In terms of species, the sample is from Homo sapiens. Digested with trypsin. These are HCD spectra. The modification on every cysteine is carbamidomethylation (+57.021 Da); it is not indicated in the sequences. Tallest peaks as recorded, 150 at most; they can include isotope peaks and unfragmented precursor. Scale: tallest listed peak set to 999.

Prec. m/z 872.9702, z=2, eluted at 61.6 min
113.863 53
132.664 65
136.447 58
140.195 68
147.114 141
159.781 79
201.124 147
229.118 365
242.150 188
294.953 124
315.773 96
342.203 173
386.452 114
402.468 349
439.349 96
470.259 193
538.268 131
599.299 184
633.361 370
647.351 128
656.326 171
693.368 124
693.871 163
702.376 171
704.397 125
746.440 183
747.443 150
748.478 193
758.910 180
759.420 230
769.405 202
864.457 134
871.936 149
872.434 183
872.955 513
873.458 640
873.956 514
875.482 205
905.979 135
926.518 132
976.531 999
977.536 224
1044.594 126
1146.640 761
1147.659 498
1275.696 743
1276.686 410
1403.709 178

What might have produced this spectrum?
DLLQEGLTELNSTAIK, 99%

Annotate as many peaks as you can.
147.114	y1
201.124	a2
229.118	b2
242.150	int LQ
342.203	b3
470.259	b4
599.299	b5
633.361	y6
656.326	b6
693.368	y13-H2O^2
693.871	y13-NH3^2
702.376	y13^2
746.440	y7
747.443	y7 isotope
758.910	y14^2
769.405	b7
864.457	p-NH3^2
875.482	y8
976.531	y9
977.536	y9 isotope
1146.640	y11
1275.696	y12
1403.709	y13

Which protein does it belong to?
Conserved oligomeric Golgi complex subunit 4 (COG4, Q9H9E3), residues 602 to 617.

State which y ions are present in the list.
y1, y6, y7, y8, y9, y11, y12, y13 and y14.